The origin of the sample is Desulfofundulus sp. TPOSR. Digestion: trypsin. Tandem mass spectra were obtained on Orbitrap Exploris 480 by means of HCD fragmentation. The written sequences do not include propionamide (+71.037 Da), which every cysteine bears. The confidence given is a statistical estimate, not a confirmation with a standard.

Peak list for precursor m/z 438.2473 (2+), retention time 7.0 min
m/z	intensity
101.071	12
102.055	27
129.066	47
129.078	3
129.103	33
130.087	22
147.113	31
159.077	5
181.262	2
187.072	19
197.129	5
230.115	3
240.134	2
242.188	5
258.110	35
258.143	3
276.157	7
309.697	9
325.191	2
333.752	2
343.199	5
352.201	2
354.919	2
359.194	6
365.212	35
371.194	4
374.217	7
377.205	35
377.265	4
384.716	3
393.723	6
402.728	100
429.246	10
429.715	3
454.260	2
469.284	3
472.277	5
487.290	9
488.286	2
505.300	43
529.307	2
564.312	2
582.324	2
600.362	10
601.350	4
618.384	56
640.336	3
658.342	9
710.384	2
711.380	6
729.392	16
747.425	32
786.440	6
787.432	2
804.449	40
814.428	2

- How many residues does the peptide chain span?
  Residue count: 8.

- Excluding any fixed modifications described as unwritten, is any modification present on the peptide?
  Nope.

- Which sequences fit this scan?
  AGEIKTEK
Estimated confidence: secure

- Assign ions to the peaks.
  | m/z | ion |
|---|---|
| 147.11 | y1 |
| 276.16 | y2 |
| 377.21 | y3 |
| 505.30 | y4 |
| 618.38 | y5 |
| 309.70 | y5 2+ |
| 747.43 | y6 |
| 374.22 | y6 2+ |
| 804.45 | y7 |
| 402.73 | y7 2+ |
| 129.07 | b2 |
| 258.11 | b3 |
| 371.19 | b4 |
| 129.10 | y1-H2O |
| 130.09 | y1-NH3 |
| 258.14 | y2-H2O |
| 359.19 | y3-H2O |
| 487.29 | y4-H2O |
| 365.21 | y6-H2O 2+ |
| 786.44 | y7-H2O |
| 393.72 | y7-H2O 2+ |
| 582.32 | b6-H2O |
| 101.07 | a2 |
| 230.12 | a3 |
| 343.20 | a4 |
| 429.25 | precursor-H2O 2+ |
| 159.08 | int. GE-CO |
| 187.07 | int. GE |
| 242.19 | int. IK |
| 472.28 | int. EIKT |
| 102.06 | imm. E |